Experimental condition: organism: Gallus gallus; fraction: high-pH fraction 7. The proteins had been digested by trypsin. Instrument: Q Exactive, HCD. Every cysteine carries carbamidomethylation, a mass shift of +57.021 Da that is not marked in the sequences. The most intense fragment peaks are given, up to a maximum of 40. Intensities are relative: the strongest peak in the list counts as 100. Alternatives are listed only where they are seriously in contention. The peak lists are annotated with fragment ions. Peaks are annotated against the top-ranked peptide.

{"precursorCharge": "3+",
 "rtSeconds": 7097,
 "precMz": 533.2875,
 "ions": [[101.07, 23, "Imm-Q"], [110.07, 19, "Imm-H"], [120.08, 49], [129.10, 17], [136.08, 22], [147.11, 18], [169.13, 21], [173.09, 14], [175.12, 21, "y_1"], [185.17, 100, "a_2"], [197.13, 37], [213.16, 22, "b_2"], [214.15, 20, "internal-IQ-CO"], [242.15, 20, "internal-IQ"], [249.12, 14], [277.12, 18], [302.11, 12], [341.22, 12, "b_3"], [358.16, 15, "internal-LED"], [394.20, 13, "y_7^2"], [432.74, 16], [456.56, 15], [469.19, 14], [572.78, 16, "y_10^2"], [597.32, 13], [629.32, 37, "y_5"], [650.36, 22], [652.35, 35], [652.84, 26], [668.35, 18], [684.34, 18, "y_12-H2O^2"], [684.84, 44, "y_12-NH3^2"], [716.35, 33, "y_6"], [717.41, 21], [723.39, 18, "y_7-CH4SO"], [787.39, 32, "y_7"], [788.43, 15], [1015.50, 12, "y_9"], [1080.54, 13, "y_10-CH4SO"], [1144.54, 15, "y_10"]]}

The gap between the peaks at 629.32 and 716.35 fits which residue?
Difference 87.03, in line with serine (S) (residue mass 87.03).

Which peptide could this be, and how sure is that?
#1 VIQLEDLASHM[Oxidation]GLR, fairly high

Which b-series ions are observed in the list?
b2 and b3.